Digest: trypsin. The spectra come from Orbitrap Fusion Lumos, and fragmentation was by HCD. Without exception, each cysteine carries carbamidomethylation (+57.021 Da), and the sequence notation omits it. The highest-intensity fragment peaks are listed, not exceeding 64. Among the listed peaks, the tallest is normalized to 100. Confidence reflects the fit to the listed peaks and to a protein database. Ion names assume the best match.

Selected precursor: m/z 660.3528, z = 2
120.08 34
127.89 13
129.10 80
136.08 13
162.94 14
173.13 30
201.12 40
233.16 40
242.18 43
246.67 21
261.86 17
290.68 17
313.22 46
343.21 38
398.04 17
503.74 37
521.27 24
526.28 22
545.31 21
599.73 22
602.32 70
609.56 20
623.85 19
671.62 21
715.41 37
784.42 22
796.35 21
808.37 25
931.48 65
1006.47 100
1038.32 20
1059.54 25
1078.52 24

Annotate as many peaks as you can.
343.21 -> y(3) | 545.31 -> y(5) | 602.32 -> y(6) | 715.41 -> y(7) | 931.48 -> y(9) | 1059.54 -> y(10) | 521.27 -> y(10)-H2O^2+ | 233.16 -> a(2) | 120.08 -> immonium F

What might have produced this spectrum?
LFQSELGTTPAR
Confidence: high
Alternatives: none close

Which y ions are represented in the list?
y3, y5, y6, y7, y9 and y10.

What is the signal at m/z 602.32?
m/z 602.32 is due to y(6), that is, the last 6 residues (GTTPAR), charge 1+.